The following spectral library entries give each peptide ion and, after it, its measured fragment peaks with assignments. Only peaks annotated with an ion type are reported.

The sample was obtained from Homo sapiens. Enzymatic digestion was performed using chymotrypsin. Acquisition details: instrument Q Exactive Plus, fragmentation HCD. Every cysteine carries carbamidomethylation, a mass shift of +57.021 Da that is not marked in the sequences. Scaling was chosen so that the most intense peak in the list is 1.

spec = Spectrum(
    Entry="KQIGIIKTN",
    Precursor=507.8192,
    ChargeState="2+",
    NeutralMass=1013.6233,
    peakList=[(101.071, 0.262, "immonium Q"), (101.108, 0.272, "a1"), (133.061, 0.596, "y1"), (214.155, 0.231, "internal-QI-CO"), (216.098, 0.186, "y2-H2O"), (217.082, 0.340, "y2-NH3"), (234.108, 1.000, "y2"), (239.150, 0.699, "b2-H2O"), (240.134, 0.930, "b2-NH3"), (242.150, 0.206, "internal-QI"), (242.186, 0.779, "internal-IK"), (257.160, 0.467, "b2"), (284.197, 0.645, "internal-IGI"), (299.172, 0.158, "internal-QIG"), (344.194, 0.144, "y3-H2O"), (345.176, 0.177, "y3-NH3"), (352.234, 0.271, "b3-H2O"), (353.215, 0.156, "b3-NH3"), (362.204, 0.935, "y3"), (370.245, 0.522, "b3"), (397.280, 0.340, "internal-IGII"), (412.255, 0.150, "internal-QIGI"), (432.788, 0.121, "b8-H2O 2+"), (433.280, 0.148, "b8-NH3 2+"), (434.767, 0.243, "y8-H2O 2+"), (441.793, 0.331, "b8 2+"), (475.287, 0.653, "y4"), (498.814, 0.158, "precursor-H2O 2+"), (499.307, 0.521, "precursor-NH3 2+"), (523.326, 0.114, "b5-NH3"), (540.350, 0.457, "b5"), (628.369, 0.131, "y6-NH3"), (636.413, 0.158, "b6-NH3"), (645.393, 0.809, "y6"), (653.434, 0.565, "b6"), (740.468, 0.121, "y7-H2O"), (758.474, 0.868, "y7"), (781.531, 0.299, "b7"), (868.527, 0.146, "y8-H2O"), (869.512, 0.362, "y8-NH3"), (886.533, 0.275, "y8")]
)
Certainty: very strong

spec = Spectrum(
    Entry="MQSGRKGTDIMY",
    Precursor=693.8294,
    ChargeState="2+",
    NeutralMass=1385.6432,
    peakList=[(104.053, 1.000, "immonium M"), (136.076, 0.101, "immonium Y"), (182.081, 0.221, "y1"), (217.137, 0.112, "internal-IM-CO"), (243.080, 0.212, "b2-NH3"), (245.132, 0.082, "internal-IM"), (260.106, 0.493, "b2"), (313.122, 0.321, "y2"), (347.139, 0.073, "b3"), (472.222, 0.069, "b9-H2O 2+"), (472.715, 0.065, "b9-NH3 2+"), (481.229, 0.615, "b9 2+"), (528.766, 0.149, "b10-H2O 2+"), (529.260, 0.092, "b10-NH3 2+"), (537.772, 0.277, "b10 2+"), (560.261, 0.051, "b5"), (564.277, 0.051, "y10 2+"), (594.287, 0.053, "b11-H2O 2+"), (594.782, 0.055, "b11-NH3 2+"), (603.292, 0.219, "b11 2+"), (628.309, 0.070, "y11 2+"), (684.824, 0.073, "precursor-H2O 2+"), (685.323, 0.082, "precursor-H2O 2+ 13C"), (688.353, 0.079, "b6"), (944.432, 0.046, "b9-NH3"), (961.452, 0.566, "b9"), (1040.524, 0.069, "y9"), (1057.507, 0.067, "b10-NH3"), (1074.535, 0.330, "b10"), (1127.552, 0.388, "y10"), (1205.580, 0.076, "b11")]
)
Certainty: very strong

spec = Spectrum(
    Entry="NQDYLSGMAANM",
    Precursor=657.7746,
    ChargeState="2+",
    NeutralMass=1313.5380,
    peakList=[(101.071, 0.109, "immonium Q"), (104.053, 1.000, "immonium M"), (136.075, 0.323, "immonium Y"), (150.058, 0.387, "y1"), (226.082, 0.161, "b2-NH3"), (243.109, 0.399, "b2"), (247.074, 0.416, "y2-NH3"), (257.124, 0.090, "internal-AAN"), (264.101, 0.478, "y2"), (276.101, 0.094, "internal-SGM"), (341.108, 0.101, "b3-NH3"), (358.135, 0.385, "b3"), (493.204, 0.093, "a4"), (521.201, 0.197, "b4"), (760.324, 0.102, "b7-H2O"), (909.374, 0.172, "b8")]
)
Certainty: very strong

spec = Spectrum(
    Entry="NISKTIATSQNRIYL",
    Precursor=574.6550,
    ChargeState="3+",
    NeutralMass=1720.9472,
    peakList=[(132.102, 1.000, "y1"), (136.075, 0.762, "immonium Y"), (200.139, 0.553, "a2"), (228.134, 0.208, "b2"), (277.155, 0.073, "y2-H2O"), (295.165, 0.141, "y2"), (544.301, 0.075, "b5"), (657.858, 0.124, "b12 2+"), (678.399, 0.165, "y5"), (695.395, 0.087, "y12-H2O 2+"), (806.456, 0.118, "y6"), (893.479, 0.135, "y7"), (994.526, 0.100, "y8"), (1065.550, 0.073, "y9")]
)
Certainty: very strong